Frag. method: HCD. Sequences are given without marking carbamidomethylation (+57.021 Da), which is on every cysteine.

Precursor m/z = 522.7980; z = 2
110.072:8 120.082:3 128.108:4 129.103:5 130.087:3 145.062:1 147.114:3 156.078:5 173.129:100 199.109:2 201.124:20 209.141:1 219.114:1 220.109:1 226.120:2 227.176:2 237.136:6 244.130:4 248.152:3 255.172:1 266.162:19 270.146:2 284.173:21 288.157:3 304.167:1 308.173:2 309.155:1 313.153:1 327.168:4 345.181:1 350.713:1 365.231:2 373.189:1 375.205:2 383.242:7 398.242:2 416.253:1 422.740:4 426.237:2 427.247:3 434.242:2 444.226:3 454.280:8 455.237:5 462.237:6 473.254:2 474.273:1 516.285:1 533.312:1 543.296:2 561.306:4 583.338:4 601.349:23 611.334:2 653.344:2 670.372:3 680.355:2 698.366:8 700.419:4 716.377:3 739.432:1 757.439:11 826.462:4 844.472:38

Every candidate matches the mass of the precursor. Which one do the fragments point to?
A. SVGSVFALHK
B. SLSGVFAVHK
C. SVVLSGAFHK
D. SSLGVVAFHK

B (SLSGVFAVHK). Totals of matched b and y ions: 3 for A, 13 for B, 2 for C and 8 for D.

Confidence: confident, 99%
What each peak is:
110.07	H immonium
120.08	F immonium
129.10	y1-H2O
130.09	y1-NH3
145.06	internal SG
147.11	y1
173.13	a2
201.12	b2
209.14	internal VH-CO
219.11	internal FA
226.12	internal SGV-H2O
237.14	internal VH
244.13	internal SGV
266.16	y2-H2O
270.15	b3-H2O
284.17	y2
288.16	b3
304.17	internal GVF
308.17	internal AVH
327.17	b4-H2O
345.18	b4
350.71	y6(2+)
365.23	y3-H2O
375.21	internal GVFA
383.24	y3
422.74	y8(2+)
426.24	b5-H2O
454.28	y4
601.35	y5
700.42	y6
757.44	y7
826.46	y8-H2O
844.47	y8